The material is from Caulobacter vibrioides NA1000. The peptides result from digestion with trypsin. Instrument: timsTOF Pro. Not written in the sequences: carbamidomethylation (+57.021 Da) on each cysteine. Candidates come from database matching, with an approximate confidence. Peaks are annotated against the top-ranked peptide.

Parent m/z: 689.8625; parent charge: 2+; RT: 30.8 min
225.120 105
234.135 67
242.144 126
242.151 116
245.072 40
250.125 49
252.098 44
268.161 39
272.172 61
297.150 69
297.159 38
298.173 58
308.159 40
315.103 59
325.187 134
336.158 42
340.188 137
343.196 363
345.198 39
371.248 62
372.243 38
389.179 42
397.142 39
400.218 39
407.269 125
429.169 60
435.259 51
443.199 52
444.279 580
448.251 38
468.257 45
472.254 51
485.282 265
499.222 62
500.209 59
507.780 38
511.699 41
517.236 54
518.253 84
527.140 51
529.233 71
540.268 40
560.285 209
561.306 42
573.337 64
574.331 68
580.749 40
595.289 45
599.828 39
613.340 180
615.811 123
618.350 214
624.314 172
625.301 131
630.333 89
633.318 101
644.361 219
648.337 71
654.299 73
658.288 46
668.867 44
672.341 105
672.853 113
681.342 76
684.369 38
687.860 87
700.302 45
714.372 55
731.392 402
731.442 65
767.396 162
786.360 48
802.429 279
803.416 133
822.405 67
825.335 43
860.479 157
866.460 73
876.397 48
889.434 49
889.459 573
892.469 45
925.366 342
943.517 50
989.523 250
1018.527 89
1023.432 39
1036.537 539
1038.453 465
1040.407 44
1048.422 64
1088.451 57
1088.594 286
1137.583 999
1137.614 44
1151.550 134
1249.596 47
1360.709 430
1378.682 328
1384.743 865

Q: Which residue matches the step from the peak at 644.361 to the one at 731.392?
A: Here the gap is 87.031, a match for serine (S) with its residue mass of 87.032.

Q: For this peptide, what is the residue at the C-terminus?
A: K, that is, lysine.

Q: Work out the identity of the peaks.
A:
| m/z | ion |
|---|---|
| 1137.583 | y11 |
| 444.279 | y4 |
| 889.459 | y9 |
| 1036.537 | y10 |
| 731.392 | y7 |
| 343.196 | b3 |
| 802.429 | y8 |
| 644.361 | y6 |
| 560.285 | y11-H2O++ |
| 624.314 | y12-H2O++ |
| 340.188 | internal EPL |
| 325.187 | b3-H2O |
| 242.151 | b2 |
| 225.120 | b2-NH3 |
| 633.318 | y12++ |
| 1018.527 | y10-H2O |
| 630.333 | b6-H2O |
| 681.342 | parent-NH3++ |
| 648.337 | b6 |
| 298.173 | internal PLS |
| 714.372 | y7-NH3 |
| 472.254 | b4-H2O |

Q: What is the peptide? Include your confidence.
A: LQTFSASAEPLSK
Certainty: high
Alternatives: none

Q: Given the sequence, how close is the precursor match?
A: The error is -2.6 ppm, given a calculated m/z of 689.8643.

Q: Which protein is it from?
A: Secreted protease sapA (sapA, A0A0H3C6K3), residues 447 to 459.

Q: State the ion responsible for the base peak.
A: m/z 1137.583: y11, the last 11 residues (TFSASAEPLSK), charge 1+.